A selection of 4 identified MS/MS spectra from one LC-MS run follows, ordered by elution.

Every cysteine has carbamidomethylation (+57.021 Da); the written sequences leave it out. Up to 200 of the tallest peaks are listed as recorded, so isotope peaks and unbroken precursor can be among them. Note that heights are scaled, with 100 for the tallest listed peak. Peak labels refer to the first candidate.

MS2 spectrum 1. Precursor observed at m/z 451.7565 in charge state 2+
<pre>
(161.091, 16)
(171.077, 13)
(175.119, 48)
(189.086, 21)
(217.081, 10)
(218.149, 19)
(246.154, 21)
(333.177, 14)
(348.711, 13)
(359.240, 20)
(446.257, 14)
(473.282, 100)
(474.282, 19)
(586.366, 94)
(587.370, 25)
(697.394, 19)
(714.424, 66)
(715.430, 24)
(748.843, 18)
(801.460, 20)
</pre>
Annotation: 175.119 [y1 +R], 246.154 [y2 +A], 359.240 [y3 +L], 473.282 [y4 +N], 586.366 [y5 +L], 714.424 [y6 +Q], 801.460 [y7 +S], 189.086 [b2 +TS], 697.394 [y6-NH3], 171.077 [b2-H2O], 161.091 [a2], 474.282 [y4 iso1], 587.370 [y5 iso1], 715.430 [y6 iso1]
Match: TSQLNLAR, 0.99
Calculated monoisotopic mass: 901.4981 Da
Residues whose order the peaks leave open: none

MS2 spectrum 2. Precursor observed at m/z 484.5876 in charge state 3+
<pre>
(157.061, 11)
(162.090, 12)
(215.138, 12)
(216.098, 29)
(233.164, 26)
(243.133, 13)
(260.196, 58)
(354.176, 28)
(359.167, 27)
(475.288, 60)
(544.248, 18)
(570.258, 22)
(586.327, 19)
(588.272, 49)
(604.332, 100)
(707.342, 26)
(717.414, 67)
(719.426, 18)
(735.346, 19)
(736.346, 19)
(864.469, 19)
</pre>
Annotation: 260.196 [y2 +LK], 475.288 [y4 +SQ], 604.332 [y5 +E], 717.414 [y6 +L], 359.167 [b3 +SDR], 588.272 [b5 +QT], 735.346 [b6 +F], 586.327 [y5-H2O], 570.258 [b5-H2O], 215.138 [int(LE-CO)], 216.098 [int(SQ)], 243.133 [int(LE)]
Match: SDRQTFLESQLK, 0.99
Calculated monoisotopic mass: 1450.7416 Da
Residues whose order the peaks leave open: S1-R3, Q4-T5, S9-Q10, L11-K12

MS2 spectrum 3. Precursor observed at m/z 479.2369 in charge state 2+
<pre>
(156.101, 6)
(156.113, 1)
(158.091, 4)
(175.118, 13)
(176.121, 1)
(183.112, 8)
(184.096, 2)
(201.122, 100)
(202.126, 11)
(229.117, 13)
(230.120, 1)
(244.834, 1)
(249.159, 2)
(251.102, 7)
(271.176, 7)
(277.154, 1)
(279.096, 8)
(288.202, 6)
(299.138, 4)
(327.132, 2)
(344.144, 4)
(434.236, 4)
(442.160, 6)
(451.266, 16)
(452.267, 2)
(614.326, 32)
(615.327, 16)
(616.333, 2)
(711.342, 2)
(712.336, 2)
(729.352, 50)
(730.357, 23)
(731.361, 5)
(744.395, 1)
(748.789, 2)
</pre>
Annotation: 175.118 [y1 +R], 288.202 [y2 +L], 451.266 [y3 +Y], 614.326 [y4 +Y], 729.352 [y5 +D], 229.117 [b2 +DL], 344.144 [b3 +D], 158.091 [y1-NH3], 271.176 [y2-NH3], 434.236 [y3-NH3], 711.342 [y5-H2O], 201.122 [a2], 249.159 [int(YL-CO)], 251.102 [int(DY-CO)], 277.154 [int(YL)], 279.096 [int(DY)], 299.138 [int(YY-CO)], 327.132 [int(YY)], 442.160 [int(DYY)], 176.121 [y1 iso1], 202.126 [a2 iso1], 230.120 [b2 iso1], 452.267 [y3 iso1], 615.327 [y4 iso1], 616.333 [y4 iso2], 730.357 [y5 iso1], 731.361 [y5 iso2]
Match: DLDYYLR, 0.85
Calculated monoisotopic mass: 956.4603 Da
Residues whose order the peaks leave open: D1-L2

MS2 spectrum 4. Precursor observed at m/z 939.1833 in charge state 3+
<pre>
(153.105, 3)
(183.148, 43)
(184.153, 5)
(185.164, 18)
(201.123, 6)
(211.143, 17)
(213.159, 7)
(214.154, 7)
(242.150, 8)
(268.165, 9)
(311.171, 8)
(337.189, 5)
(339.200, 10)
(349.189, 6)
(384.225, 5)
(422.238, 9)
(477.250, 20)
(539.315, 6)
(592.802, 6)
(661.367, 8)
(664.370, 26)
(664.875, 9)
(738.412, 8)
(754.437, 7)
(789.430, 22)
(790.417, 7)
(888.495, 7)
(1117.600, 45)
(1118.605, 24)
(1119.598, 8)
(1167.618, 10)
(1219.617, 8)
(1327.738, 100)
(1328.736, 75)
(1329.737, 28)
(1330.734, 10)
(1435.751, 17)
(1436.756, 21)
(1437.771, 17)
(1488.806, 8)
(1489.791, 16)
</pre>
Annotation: 349.189 [y3 +AMK], 477.250 [y4 +Q], 661.367 [y6 +AI], 789.430 [y7 +Q], 888.495 [y8 +V], 1117.600 [y11 +GAT], 1327.738 [y13 +PI], 664.370 [y13 2+], 213.159 [b2 +VL], 384.225 [b4 +NG], 754.437 [b7 +LKE], 1219.617 [b11], 1488.806 [b14 +LGV], 185.164 [a2], 183.148 [int(PI-CO)], 201.123 [int(SL)], 211.143 [int(PI)], 214.154 [int(IQ-CO)], 242.150 [int(IQ)], 268.165 [int(PIG)], 339.200 [int(PIGA)], 539.315 [int(PIGATV)], 184.153 [int(PI-CO) iso1], 664.875 [y13 2+ iso1], 1118.605 [y11 iso1], 1328.736 [y13 iso1], 1329.737 [y13 iso2], 1330.734 [y13 iso3]
Match: VLNGLKETYNSLGVPIGATVQAIQAMK, 0.90
Calculated monoisotopic mass: 2814.5314 Da
Residues whose order the peaks leave open: V1-L2, N3-G4, L5-E7, T8-S11, L12-V14, P15-I16, G17-T19, A22-I23, A25-K27

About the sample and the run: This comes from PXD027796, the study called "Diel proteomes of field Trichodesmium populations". Field populations of the nitrogen-fixing cyanobacterium Trichodesmium were sampled over a diel cycle in the subtropical Atlantic to follow day-night oscillations of the proteome. Colonies were collected in biological triplicate at several time points, and the study asks how photosynthesis and nitrogen fixation can occur together during the day. Sample conditions: organism: Trichodesmium; material: colonies of mixed morphology; setting: open ocean surface, subtropical Atlantic; extract: SDS protein extract, tryptic digest. Protease: trypsin. Mass spectrometer: Q Exactive HF.